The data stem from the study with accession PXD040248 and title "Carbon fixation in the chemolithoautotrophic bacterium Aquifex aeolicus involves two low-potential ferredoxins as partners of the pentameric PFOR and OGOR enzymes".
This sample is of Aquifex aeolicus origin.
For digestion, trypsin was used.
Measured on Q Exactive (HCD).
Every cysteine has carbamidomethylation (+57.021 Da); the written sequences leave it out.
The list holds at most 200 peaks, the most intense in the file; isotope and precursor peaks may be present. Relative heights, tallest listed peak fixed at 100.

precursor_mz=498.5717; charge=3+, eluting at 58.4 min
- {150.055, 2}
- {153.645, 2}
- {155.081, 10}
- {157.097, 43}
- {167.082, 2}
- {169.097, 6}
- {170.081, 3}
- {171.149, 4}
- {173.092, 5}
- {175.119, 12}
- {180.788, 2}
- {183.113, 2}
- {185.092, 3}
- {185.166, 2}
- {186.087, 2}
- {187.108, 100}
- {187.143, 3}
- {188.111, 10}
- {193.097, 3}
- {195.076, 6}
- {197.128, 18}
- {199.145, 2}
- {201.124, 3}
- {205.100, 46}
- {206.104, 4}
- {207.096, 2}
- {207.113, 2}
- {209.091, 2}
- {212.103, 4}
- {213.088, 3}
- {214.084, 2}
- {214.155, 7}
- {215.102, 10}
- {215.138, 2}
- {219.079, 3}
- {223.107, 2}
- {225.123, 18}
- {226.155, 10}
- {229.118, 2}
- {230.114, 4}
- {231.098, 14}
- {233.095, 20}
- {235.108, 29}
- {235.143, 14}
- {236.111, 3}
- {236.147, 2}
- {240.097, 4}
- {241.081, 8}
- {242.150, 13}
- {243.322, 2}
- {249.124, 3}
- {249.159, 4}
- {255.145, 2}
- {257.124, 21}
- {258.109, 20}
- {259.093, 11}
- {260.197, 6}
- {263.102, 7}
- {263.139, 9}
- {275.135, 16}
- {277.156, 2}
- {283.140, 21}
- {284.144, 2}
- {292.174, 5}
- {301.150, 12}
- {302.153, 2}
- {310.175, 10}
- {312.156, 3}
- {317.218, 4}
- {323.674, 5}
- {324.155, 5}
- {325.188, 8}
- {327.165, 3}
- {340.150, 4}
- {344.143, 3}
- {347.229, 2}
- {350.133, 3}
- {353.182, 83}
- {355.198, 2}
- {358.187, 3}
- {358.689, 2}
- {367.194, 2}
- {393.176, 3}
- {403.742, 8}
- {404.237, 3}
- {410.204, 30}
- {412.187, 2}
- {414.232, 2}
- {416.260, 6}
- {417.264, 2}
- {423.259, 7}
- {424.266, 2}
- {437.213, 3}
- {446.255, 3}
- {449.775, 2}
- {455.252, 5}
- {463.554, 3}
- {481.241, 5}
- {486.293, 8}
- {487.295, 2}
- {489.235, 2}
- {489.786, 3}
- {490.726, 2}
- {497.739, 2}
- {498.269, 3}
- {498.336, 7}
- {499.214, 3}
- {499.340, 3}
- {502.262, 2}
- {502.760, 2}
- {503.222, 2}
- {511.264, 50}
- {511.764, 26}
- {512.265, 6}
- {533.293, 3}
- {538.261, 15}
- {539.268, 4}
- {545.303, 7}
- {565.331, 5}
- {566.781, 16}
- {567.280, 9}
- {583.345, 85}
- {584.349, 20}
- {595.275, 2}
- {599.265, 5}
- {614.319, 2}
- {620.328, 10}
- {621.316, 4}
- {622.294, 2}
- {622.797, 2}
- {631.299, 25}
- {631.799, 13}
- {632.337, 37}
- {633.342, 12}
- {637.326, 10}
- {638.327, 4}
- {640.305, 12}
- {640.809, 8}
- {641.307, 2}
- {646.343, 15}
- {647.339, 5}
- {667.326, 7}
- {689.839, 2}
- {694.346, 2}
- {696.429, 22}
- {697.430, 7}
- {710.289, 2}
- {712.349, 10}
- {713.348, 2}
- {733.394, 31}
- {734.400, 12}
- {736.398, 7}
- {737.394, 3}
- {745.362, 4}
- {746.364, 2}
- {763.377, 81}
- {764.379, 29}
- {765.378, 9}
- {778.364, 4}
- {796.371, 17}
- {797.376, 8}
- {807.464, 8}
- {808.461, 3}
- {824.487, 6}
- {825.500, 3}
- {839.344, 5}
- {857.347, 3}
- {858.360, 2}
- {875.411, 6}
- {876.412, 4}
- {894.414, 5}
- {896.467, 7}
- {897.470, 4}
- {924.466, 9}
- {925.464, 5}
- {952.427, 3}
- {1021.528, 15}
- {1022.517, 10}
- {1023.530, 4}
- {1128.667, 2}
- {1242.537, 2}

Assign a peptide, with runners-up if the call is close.
DVEEPKEEDIYK (confidence 99%)

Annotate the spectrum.
| m/z | ion |
|---|---|
| 310.175 | y2 |
| 423.259 | y3 |
| 667.326 | y5 |
| 796.371 | y6 |
| 924.466 | y7 |
| 511.264 | y8^2 |
| 640.305 | y10^2 |
| 689.839 | y11^2 |
| 215.102 | b2 |
| 344.143 | b3 |
| 778.364 | y6-H2O |
| 502.262 | y8-H2O^2 |
| 566.781 | y9-H2O^2 |
| 631.299 | y10-H2O^2 |
| 187.108 | a2 |
| 355.198 | internal EPK |
| 599.265 | internal PKEED |
| 712.349 | internal PKEEDI |
| 188.111 | a2+i |
| 424.266 | y3+i |
| 502.760 | y8-H2O^2+i |
| 511.764 | y8^2+i |
| 512.265 | y8^2+2i |
| 567.280 | y9-H2O^2+i |
| 631.799 | y10-H2O^2+i |
| 640.809 | y10^2+i |
| 641.307 | y10^2+2i |
| 713.348 | internal PKEEDI+i |
| 797.376 | y6+i |
| 925.464 | y7+i |
Probable second peptide in the scan: ATQLPPELK (2+), giving b2 173.092, y2 260.197, b3 301.150, b4 414.232, y4 486.293, y5 583.345, y6 696.429, y7 824.487